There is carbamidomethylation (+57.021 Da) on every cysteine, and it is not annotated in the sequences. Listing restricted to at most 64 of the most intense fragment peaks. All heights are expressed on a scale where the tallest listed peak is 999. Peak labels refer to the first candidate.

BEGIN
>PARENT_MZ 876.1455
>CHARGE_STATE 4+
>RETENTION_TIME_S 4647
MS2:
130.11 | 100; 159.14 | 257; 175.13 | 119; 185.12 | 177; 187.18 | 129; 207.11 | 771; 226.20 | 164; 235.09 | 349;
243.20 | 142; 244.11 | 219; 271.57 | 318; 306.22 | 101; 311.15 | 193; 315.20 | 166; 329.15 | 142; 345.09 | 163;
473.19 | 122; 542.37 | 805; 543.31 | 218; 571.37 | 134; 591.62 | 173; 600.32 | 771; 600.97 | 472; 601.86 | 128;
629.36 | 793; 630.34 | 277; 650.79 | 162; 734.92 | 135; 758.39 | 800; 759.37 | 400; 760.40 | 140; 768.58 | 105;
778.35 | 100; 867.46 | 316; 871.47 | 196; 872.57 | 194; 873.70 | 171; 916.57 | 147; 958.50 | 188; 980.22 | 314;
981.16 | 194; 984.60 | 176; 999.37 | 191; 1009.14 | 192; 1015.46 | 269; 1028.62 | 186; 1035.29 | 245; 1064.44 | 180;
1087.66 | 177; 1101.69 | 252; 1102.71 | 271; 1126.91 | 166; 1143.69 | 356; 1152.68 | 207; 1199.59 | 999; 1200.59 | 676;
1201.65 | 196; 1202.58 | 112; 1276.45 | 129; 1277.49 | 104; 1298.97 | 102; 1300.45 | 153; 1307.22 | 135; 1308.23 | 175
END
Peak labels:
m/z 159.14: imm(W)
m/z 175.13: y1
m/z 207.11: a2
m/z 235.09: b2
m/z 271.57: y5++
m/z 306.22: b3
m/z 315.20: y6++
m/z 542.37: y5
m/z 543.31: y5 iso1
m/z 600.32: y12++
m/z 629.36: y6
m/z 630.34: y6 iso1
m/z 650.79: y13++
m/z 758.39: y7
m/z 759.37: y7 iso1
m/z 778.35: b7
m/z 871.47: y8
m/z 958.50: y9
m/z 980.22: b17++
m/z 1015.46: y10 or y19++
m/z 1101.69: b19++
m/z 1102.71: y11
m/z 1199.59: y12
m/z 1276.45: b11
m/z 1277.49: b11 iso1
m/z 1307.22: b24-H2O++
Peptide: SFADENNVFHDPVDGWQNETPSGSLESPAQAR
Chance of being right: 0.99
Elemental formula: C150H217N43O55 | Calculated monoisotopic mass: 3500.5505 Da | Mass error: +0.7 ppm | Order taken from the database: S1-F2, D4-N7, V8-D11, P12-Q17, N18-E19, S22-G23, P28-A31

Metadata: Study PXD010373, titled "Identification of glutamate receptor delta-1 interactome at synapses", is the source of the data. Sample source (organism): Mus musculus. Recorded for this sample: strain: Swiss; material: brain synaptic membrane fraction; time: postnatal day 15; extract: immunoprecipitation, on-bead tryptic digest. Digest: trypsin. The fragmentation method was HCD, and the measurements were made on Orbitrap Fusion Lumos. MS2 resolution: low (0.5 m/z tolerance).